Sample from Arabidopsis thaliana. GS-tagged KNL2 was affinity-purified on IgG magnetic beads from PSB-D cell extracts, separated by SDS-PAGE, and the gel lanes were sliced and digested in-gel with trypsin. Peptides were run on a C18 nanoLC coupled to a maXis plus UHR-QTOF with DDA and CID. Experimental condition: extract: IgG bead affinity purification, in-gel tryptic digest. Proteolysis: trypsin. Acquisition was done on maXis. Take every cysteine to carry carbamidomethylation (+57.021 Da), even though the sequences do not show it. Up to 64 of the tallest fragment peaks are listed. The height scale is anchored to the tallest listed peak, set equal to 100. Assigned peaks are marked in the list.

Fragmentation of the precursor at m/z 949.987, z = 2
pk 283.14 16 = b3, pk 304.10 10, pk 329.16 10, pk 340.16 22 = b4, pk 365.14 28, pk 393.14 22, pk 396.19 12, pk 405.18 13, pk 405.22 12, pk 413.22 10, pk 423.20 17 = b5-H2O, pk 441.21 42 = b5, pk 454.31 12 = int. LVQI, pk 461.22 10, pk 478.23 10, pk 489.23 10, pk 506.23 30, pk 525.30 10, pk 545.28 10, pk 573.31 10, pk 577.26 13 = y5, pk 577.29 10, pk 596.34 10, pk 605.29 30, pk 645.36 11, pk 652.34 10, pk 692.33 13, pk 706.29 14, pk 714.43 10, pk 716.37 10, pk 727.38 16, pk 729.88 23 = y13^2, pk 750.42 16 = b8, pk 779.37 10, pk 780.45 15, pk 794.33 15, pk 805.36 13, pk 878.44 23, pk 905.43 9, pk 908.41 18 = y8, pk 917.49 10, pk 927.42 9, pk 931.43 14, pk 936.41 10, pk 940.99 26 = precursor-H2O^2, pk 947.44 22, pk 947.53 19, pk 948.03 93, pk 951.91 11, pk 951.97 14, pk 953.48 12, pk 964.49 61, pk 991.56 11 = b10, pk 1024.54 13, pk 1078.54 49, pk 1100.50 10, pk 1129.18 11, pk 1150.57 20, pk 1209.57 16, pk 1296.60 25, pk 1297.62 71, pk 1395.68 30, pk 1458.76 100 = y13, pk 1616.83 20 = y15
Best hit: (+26.02)-NAAGTPLVQILSMSEGER, low
Neutral mass: 1897.959 Da